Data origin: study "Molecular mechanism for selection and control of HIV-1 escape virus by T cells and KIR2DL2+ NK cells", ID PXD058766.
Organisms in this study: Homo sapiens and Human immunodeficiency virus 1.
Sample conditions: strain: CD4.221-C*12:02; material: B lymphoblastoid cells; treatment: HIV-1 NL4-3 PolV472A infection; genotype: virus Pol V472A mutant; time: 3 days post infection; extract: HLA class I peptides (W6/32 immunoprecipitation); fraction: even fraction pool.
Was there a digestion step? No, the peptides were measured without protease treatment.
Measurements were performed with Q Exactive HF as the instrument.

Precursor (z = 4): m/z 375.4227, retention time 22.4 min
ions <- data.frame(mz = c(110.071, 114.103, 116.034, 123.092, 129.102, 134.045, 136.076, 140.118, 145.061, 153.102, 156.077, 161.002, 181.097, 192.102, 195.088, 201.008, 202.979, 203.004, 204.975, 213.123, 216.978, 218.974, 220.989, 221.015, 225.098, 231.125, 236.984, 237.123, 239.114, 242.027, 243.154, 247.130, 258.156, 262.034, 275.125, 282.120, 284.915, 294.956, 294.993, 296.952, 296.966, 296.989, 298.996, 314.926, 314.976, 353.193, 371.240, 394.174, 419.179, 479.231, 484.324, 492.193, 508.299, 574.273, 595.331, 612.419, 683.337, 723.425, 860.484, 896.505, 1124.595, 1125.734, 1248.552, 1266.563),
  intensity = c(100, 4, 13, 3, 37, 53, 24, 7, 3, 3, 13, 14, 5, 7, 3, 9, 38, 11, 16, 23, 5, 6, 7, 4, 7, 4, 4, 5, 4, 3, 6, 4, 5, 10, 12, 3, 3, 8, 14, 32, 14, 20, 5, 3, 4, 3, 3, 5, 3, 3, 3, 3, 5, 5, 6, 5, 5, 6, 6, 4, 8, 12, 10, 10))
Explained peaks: [(275.13, "b2 +HH"), (394.17, "b3-H2O"), (247.13, "a2"), (110.07, "H immonium")]
Interpretation: HHHHHSHSGPEIS (0.60)
Precursor neutral mass: 1497.662 Da
Looks chimeric with: TRILKHGAKDKDD, 4+, precursor 374.96. Ions: y1 134.05, b2 258.16, b3 371.24, b4 484.32, y4 492.19, b5 612.42